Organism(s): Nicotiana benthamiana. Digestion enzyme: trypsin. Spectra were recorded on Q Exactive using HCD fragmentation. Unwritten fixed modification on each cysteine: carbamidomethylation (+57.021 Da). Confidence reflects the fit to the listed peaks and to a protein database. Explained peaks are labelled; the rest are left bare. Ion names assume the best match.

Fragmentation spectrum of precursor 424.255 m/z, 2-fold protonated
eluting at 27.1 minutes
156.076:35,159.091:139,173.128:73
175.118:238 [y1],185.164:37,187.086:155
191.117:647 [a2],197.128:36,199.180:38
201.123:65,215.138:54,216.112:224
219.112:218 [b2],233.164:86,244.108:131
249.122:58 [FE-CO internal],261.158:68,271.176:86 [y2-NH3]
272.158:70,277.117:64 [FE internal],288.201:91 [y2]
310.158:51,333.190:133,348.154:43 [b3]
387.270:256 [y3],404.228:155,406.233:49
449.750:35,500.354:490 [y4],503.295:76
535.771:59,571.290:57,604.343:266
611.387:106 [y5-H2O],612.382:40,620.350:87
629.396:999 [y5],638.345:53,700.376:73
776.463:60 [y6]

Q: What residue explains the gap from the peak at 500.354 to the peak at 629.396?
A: Gap: 129.042 | Match: glutamate (E) | Residue mass: 129.043

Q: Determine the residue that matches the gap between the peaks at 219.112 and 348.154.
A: The gap is 129.042, which matches glutamate (E), residue mass 129.043.

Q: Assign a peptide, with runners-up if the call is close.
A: AFEIVIR
Match probability: 98%